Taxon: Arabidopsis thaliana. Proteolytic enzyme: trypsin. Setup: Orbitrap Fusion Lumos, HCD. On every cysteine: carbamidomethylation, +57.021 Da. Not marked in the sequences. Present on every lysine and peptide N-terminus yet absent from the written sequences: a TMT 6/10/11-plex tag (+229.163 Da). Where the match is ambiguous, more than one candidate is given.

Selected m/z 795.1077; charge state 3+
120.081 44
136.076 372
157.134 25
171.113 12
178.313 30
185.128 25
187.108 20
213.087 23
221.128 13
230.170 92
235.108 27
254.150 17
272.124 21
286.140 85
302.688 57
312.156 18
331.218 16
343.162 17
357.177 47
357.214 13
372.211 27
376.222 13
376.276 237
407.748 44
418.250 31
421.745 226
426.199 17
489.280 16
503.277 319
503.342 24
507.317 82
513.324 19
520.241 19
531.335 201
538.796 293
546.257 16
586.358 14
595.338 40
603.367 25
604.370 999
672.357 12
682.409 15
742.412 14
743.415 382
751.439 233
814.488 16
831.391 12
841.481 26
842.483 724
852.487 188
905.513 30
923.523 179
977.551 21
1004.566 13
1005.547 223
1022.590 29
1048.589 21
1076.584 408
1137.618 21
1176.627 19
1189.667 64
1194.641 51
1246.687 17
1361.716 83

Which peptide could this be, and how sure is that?
1. TSLPDVYAIGDVATFPMK: 99%

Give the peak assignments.
F immonium 120.081; Y immonium 136.076; internal-AI-28 157.134; internal-IG 171.113; internal-AI 185.128; internal-PD 213.087; cleaved tag 230.170; internal-YA 235.108; internal-GDV 272.124; internal-IGD 286.140; y3(2+) 302.688; internal-PDV 312.156; b1 331.218; internal-GDVA 343.162; internal-AIGD 357.177; y4(2+) 376.222; y1 376.276; b2 418.250; a3 503.342; y2 507.317; b3-18 513.324; b3 531.335; internal-PDVYA 546.257; y3-18 586.358; y3 604.370; b5 743.415; y4 751.439; a6 814.488; b6 842.483; y5 852.487; y6-18 905.513; y6 923.523; a7 977.551; b7 1005.547; y7 1022.590; a8 1048.589; b8 1076.584; y8 1137.618; y9-18 1176.627; b9 1189.667; y9 1194.641; b10 1246.687; b11 1361.716

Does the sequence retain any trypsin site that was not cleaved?
None.

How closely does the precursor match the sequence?
Compared with the calculated m/z (795.1043), the error amounts to +4.3 ppm.

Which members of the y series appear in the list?
y1, y2, y3, y4, y5, y6, y7, y8 and y9.

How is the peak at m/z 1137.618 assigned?
m/z 1137.618 is identified as y8, representing the last 8 residues (DVATFPMK), charge 1+.